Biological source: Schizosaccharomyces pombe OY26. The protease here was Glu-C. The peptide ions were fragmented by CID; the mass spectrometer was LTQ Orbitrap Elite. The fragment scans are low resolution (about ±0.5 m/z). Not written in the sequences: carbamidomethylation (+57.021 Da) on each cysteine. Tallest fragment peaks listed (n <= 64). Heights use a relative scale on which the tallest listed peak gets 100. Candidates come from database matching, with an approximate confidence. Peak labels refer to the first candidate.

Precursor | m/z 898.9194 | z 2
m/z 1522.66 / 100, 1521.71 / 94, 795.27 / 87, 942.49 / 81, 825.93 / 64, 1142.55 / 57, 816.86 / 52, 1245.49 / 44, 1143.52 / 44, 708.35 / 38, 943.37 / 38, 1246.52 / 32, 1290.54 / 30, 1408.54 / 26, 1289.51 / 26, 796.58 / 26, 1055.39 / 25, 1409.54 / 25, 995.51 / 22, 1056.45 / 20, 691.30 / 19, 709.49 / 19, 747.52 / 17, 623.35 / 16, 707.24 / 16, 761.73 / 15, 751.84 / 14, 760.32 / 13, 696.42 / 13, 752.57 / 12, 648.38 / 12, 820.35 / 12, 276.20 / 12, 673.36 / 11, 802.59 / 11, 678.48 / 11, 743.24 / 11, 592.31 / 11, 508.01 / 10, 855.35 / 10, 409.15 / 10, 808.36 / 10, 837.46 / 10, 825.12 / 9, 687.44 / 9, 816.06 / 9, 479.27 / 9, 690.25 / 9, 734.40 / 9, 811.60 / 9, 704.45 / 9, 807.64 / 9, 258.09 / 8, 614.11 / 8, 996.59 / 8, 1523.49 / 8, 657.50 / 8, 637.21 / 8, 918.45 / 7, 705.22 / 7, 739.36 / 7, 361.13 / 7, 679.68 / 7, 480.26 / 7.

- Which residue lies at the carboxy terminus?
  Residue: glutamate (E).

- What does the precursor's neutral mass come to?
  1795.824 Da, from (m/z − 1.00728) × 2.

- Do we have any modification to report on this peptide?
  None to report.

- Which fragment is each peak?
  276.20 [y2 +QE], 708.35 [y5 +RYL], 795.27 [y6 +S], 942.49 [y7 +F], 1055.39 [y8 +L], 1142.55 [y9 +S], 1289.51 [y10 +F], 361.13 [b3 +MDN], 508.01 [b4 +F], 855.35 [b7 +FSL], 1245.49 [b10 +FSR], 623.35 [b10 2+], 1408.54 [b11 +Y], 1521.71 [b12 +L], 258.09 [y2-H2O], 690.25 [y5-H2O], 691.30 [y5-NH3], 637.21 [b5-H2O], 709.49 [y5 M+1], 943.37 [y7 M+1], 1056.45 [y8 M+1], 1143.52 [y9 M+1], 1246.52 [b10 M+1], 1409.54 [b11 M+1], 1522.66 [b12 M+1]

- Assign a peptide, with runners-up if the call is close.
  * MDNFFSLFSRYLQE 99%

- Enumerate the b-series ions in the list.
  b3, b4, b7, b10, b11 and b12.

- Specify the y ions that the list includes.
  y2, y5, y6, y7, y8, y9 and y10.